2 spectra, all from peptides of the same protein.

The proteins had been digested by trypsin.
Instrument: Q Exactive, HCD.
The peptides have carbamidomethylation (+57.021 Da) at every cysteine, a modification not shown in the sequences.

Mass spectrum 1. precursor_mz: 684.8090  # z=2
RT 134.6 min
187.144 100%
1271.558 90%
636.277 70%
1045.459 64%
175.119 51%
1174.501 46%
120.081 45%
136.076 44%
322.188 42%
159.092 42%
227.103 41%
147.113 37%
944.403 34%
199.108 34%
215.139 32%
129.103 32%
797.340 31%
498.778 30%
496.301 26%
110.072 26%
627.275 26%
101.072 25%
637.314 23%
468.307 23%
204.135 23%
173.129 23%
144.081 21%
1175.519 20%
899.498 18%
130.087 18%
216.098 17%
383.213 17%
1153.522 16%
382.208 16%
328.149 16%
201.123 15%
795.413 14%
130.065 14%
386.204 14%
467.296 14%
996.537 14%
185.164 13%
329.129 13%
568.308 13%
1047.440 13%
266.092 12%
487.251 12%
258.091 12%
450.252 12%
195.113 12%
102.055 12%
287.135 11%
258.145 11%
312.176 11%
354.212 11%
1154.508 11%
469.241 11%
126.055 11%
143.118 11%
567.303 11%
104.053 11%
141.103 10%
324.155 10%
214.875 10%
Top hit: PPETFCWEFR (confidence 99%)
Ions assigned: [(1271.56, "y9"), (636.28, "y9²⁺"), (1045.46, "y7"), (175.12, "y1"), (1174.50, "y8"), (120.08, "immonium F"), (322.19, "y2"), (159.09, "immonium W"), (944.40, "y6"), (797.34, "y5"), (627.28, "y9-H2O²⁺"), (637.31, "y4"), (328.15, "int. PET"), (1047.44, "b8"), (195.11, "b2"), (102.06, "immonium E"), (324.16, "b3")]

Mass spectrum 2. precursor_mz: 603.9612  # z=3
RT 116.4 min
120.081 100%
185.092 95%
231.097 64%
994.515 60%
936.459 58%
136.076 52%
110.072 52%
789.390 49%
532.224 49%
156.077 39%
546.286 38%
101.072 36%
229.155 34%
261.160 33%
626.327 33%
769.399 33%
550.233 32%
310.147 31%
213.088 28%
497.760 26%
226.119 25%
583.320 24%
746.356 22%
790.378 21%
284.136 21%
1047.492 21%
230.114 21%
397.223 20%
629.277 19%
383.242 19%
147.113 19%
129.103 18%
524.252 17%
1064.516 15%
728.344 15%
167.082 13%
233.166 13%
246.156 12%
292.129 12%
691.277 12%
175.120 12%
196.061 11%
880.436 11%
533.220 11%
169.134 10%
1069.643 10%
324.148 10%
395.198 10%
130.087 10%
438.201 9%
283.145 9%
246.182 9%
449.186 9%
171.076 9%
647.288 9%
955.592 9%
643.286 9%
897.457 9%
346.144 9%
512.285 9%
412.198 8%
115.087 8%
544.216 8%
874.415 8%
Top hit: FGPM[+15.9949]TPVQFYNEHVK (confidence 99%)
Ions assigned: [(120.08, "immonium F"), (936.46, "y7"), (136.08, "immonium Y"), (110.07, "immonium H"), (789.39, "y6"), (532.22, "b5-H2O"), (101.07, "immonium Q"), (229.16, "y2-NH3"), (626.33, "y5"), (550.23, "b5"), (746.36, "b7"), (1047.49, "y8-NH3"), (629.28, "b6-H2O"), (383.24, "y3"), (147.11, "y1"), (129.10, "y1-H2O"), (524.25, "y8-NH3²⁺"), (1064.52, "y8"), (728.34, "b7-H2O"), (395.20, "y6²⁺"), (130.09, "y1-NH3"), (246.18, "y2"), (449.19, "b4"), (647.29, "b6"), (346.14, "int. PM[+15.9949]T"), (512.29, "y4"), (544.22, "int. YNEH"), (874.42, "b8")]

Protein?
Bleomycin hydrolase (BLMH, P87362, Gallus gallus).

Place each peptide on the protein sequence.
PPETFCWEFR (227-236), FGPMTPVQFYNEHVK (245-259).

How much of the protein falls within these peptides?
Out of 455 residues, 25; that is 5%.